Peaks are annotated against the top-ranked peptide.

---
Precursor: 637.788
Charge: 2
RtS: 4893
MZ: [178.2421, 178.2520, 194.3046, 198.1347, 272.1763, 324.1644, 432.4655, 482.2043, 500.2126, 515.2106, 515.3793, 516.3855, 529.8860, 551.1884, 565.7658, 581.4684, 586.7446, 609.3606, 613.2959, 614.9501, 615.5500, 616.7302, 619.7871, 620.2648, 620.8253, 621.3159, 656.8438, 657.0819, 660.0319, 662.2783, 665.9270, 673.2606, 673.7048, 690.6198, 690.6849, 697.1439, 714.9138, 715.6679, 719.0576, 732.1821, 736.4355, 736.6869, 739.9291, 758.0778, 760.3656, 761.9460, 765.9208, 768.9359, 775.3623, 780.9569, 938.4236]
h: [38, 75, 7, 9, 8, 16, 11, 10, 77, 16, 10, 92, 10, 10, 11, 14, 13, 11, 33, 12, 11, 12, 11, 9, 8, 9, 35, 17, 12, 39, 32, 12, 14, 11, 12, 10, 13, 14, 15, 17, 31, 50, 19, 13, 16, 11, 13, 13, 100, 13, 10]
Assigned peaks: 500.2126 y4, 613.2959 y5, 760.3656 y6, 515.2106 b5, 662.2783 b6, 775.3623 b7, 938.4236 b8, 482.2043 y4-18
Assignment: EEAGQFIYNGF
Assignment confidence: fairly high
Mods: none | Molecular formula: C59H79N13O19 | Matched intensity: 28% | Bonds covered: 4 of 10 | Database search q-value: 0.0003 | From protein: Protein TESPA1 (TESPA1, A2RU30) | Residues: 77-87

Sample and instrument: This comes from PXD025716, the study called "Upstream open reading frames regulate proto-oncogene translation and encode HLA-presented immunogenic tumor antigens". Organism(s): Homo sapiens. Recorded for this sample: material: CD34-enriched hematopoietic progenitor cells from mobilized blood; clinical group: benign (no hematological malignancy); extract: HLA class I peptides (W6/32 immunoaffinity); method: nano-LC-MS/MS, Orbitrap Fusion Lumos, CID, positive. Take into account that no protease digestion was applied to these peptides. For these spectra the fragmentation method was CID.